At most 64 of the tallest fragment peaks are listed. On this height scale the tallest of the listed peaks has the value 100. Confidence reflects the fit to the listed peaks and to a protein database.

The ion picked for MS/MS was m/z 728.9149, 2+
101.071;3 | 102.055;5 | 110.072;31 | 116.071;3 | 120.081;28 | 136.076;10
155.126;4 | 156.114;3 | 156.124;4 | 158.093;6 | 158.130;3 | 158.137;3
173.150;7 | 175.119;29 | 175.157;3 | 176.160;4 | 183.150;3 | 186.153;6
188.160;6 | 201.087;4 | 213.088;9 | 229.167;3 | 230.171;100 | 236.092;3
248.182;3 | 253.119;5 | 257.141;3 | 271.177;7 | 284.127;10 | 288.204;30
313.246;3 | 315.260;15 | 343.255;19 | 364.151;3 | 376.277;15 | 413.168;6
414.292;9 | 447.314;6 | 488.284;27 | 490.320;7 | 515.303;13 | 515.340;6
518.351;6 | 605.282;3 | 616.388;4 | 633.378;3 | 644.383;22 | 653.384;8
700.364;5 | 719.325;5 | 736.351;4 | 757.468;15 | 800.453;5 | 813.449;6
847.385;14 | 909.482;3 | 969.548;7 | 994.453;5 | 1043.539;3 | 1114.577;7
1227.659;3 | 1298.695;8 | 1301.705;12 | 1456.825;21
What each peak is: 175.119: y1 +R; 288.204: y2 +L; 488.284: y4 +AE; 700.364: y6 +PD; 813.449: y7 +L; 1043.539: y9 +TE; 1114.577: y10 +A; 343.255: b1 +(tmt)-L; 414.292: b2 +A; 515.340: b3 +T; 644.383: b4 +E; 757.468: b5 +L; 969.548: b7 +PD; 158.093: y1-NH3; 271.177: y2-NH3; 315.260: a1; 616.388: a4; 1456.825: parent; 284.127: internal PDA; 413.168: internal PDAE; 102.055: imm. E; 230.171: whole tag
ID: (tmt)-LATELPDAELR (prob. 99%)
Mods: a TMT 6/10/11-plex tag on the N-terminus | Theoretical neutral mass: 1455.8136 Da | Mass error: +1.1 ppm | Taxon: Homo sapiens | Precursor neutral mass: 1455.815 Da | Order not fixed by the main ion series: P6-D7, A8-E9

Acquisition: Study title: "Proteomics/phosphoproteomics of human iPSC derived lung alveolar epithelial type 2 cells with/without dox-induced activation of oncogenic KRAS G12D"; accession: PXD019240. In terms of species, the sample is from Homo sapiens. Conditions of this sample: strain: iPSC line with NKX2-1 GFP and SFTPC tdTomato reporters; material: iPSC-derived alveolar epithelial type 2 cells; genotype: doxycycline-inducible KRAS G12D in AAVS1; extract: whole proteome; tmt mix: doxycycline vs vehicle. The protease here was trypsin. Acquired on Q Exactive HF-X. Fragment m/z values are singly charged equivalents where a charge could be assigned, and as recorded otherwise.